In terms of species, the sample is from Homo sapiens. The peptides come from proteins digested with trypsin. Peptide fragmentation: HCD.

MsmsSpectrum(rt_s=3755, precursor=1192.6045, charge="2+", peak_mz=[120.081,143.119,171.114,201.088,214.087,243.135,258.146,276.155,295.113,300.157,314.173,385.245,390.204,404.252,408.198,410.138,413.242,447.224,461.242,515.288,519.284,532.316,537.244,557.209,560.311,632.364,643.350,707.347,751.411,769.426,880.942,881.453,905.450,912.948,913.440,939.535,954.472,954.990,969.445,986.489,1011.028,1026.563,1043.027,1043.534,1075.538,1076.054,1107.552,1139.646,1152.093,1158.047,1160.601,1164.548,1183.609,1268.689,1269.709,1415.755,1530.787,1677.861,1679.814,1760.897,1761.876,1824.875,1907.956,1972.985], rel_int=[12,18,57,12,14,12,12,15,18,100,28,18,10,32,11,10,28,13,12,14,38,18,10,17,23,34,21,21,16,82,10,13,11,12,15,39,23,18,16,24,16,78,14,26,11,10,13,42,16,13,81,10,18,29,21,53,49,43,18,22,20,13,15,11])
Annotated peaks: y2+ +EK (276.155), y3+ +K (404.252), y4+ +D (519.284), y5+ +L (632.364), y6+ +H (769.426), y8+ +GI (939.535), y9+ +S (1026.563), y10+ +I (1139.646), y11+ +E (1268.689), y12+ +F (1415.755), y13+ +D (1530.787), y14+ +F (1677.861), y15++ +M[+15.9949] (912.948), y16++ +F (986.489), y17++ +L (1043.027), y18++ +E (1107.552), b2+ +VA (171.114), b3+ +E (300.157), b4+ +L (413.242), b5+ +F (560.311), b6+ +M[+15.9949] (707.347), b8+ +FD (969.445), y2-H2O+ (258.146), y6-H2O+ (751.411), y15-CH4SO+ (1760.897), y16-CH4SO+ (1907.956), y17-CH4SO++ (1011.028), b6-CH4SO+ (643.350), b8-CH4SO+ (905.450), a2+ (143.119), a4+ (385.245), a5+ (532.316), precursor-CH4SO++ (1160.601), precursor-H2O++ (1183.609), internal AE (201.088), internal EL (243.135), internal FM[+15.9949] (295.113), internal AEL (314.173), internal ELF (390.204), internal LFM[+15.9949] (408.198), internal M[+15.9949]FD (410.138), internal AELF (461.242), internal ELFM[+15.9949] (537.244), internal FM[+15.9949]FD (557.209), immonium F (120.081), y17++ isotope (1043.534)
Candidates, best first:
- VAELFM[+15.9949]FDFEISGIHLDKEK (99%)
Mods: oxidation on M6 | Molecular formula: C110H166N24O33S | Cleavages seen: 16 of 19 | Precursor neutral mass: 2383.194 Da